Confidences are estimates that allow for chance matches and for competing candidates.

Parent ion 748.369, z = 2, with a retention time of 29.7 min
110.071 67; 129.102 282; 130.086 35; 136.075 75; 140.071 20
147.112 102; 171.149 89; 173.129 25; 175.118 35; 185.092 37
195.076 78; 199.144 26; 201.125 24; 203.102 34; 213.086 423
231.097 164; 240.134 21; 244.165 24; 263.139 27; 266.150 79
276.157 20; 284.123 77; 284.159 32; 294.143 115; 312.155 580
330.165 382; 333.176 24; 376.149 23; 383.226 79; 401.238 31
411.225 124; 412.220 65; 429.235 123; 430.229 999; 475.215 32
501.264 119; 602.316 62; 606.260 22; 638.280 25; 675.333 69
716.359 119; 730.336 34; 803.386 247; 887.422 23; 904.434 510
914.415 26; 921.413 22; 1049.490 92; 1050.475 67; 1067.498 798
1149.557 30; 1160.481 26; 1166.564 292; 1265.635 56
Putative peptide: ETVVYTSNTAPGEK - 99%
Monoisotopic mass: 1494.7202 Da
Matched intensity: 86%
Bonds covered: 12 of 13
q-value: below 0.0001
Fragment ions:
110.071 67 "unassigned"; 129.102 282 "y1-H2O"; 130.086 35 "y1-NH3"; 136.075 75 "imm. Y"; 140.071 20 "unassigned"
147.112 102 "y1"; 171.149 89 "VV-CO internal"; 173.129 25 "unassigned"; 175.118 35 "unassigned"; 185.092 37 "unassigned"
195.076 78 "unassigned"; 199.144 26 "VV internal"; 201.125 24 "unassigned"; 203.102 34 "a2"; 213.086 423 "b2-H2O"
231.097 164 "b2"; 240.134 21 "unassigned"; 244.165 24 "unassigned"; 263.139 27 "VY internal"; 266.150 79 "unassigned"
276.157 20 "y2"; 284.123 77 "PGE internal"; 284.159 32 "unassigned"; 294.143 115 "unassigned"; 312.155 580 "b3-H2O"
330.165 382 "b3"; 333.176 24 "y3"; 376.149 23 "unassigned"; 383.226 79 "unassigned"; 401.238 31 "a4"
411.225 124 "b4-H2O"; 412.220 65 "y4-H2O"; 429.235 123 "b4"; 430.229 999 "y4"; 475.215 32 "unassigned"
501.264 119 "y5"; 602.316 62 "y6"; 606.260 22 "unassigned"; 638.280 25 "unassigned"; 675.333 69 "b6-H2O"
716.359 119 "y7"; 730.336 34 "unassigned"; 803.386 247 "y8"; 887.422 23 "unassigned"; 904.434 510 "y9"
914.415 26 "unassigned"; 921.413 22 "unassigned"; 1049.490 92 "unassigned"; 1050.475 67 "y10-NH3"; 1067.498 798 "y10"
1149.557 30 "unassigned"; 1160.481 26 "unassigned"; 1166.564 292 "y11"; 1265.635 56 "y12"

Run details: The sample under study is from Nasonia vitripennis. The digest was prepared with trypsin. The instrument was Q Exactive HF.